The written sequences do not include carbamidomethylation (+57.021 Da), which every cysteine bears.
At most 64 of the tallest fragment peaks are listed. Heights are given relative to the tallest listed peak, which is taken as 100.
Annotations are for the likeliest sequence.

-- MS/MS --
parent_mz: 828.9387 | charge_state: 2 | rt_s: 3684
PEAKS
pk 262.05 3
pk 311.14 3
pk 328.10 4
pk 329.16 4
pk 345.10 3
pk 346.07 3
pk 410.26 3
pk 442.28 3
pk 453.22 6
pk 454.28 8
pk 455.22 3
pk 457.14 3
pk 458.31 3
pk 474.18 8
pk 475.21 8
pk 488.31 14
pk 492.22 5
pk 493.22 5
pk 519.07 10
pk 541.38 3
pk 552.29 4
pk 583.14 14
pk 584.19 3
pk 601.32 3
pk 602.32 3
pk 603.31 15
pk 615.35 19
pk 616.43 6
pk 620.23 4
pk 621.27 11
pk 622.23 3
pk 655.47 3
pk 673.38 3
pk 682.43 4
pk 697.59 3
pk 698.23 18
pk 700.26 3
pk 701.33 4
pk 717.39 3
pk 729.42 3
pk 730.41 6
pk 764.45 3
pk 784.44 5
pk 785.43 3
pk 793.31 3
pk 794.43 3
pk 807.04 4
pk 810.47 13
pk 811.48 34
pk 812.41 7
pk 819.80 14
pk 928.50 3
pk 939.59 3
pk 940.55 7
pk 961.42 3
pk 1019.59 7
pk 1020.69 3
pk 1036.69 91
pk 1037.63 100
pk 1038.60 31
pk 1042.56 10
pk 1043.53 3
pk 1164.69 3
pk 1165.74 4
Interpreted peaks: 615.35 y5, 730.41 y6 +N[+0.9840], 940.55 y8 +PL, 1037.63 y9 +P, 1165.74 y10 +K, 698.23 y12++ +TE, 262.05 b2 +FN, 492.22 b4 +TE, 620.23 b5 +K, 717.39 b6 +P, 1042.56 b9 +PLN[+0.9840], 1019.59 y9-H2O, 345.10 b3-H2O, 474.18 b4-H2O, 603.31 b5-NH3, 700.26 b6-NH3, 819.80 p-H2O++, 616.43 y5 13C, 1020.69 y9-H2O 13C, 1038.60 y9 13C, 1043.53 b9 13C
Putative IDs:
#1 FNTEKPPLN[+0.9840]NVNIR | 80%

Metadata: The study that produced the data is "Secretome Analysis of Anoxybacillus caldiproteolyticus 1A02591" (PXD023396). The biological material was derived from Thermaerobacillus caldiproteolyticus. Culture supernatant after 12 h at 55°C in casein medium; proteins precipitated with TCA/acetone, denatured in guanidine-HCl, reduced, alkylated, trypsin digested, ZipTip C18 desalted; LC-MS/MS on LTQ Orbitrap Elite. Recorded for this sample: strain: 1A02591; material: culture supernatant (secretome); medium: casein medium (0.3% casein, 0.2% yeast extract, artificial seawater, pH 7.5); time: 12 h growth at 55°C; extract: TCA/acetone precipitated proteins, trypsin digest; genome: JAEILW000000000. The proteins had been digested by trypsin. The peptide ions were fragmented by CID; the mass spectrometer was LTQ Orbitrap Elite. Fragment m/z values are accurate only to about 0.5.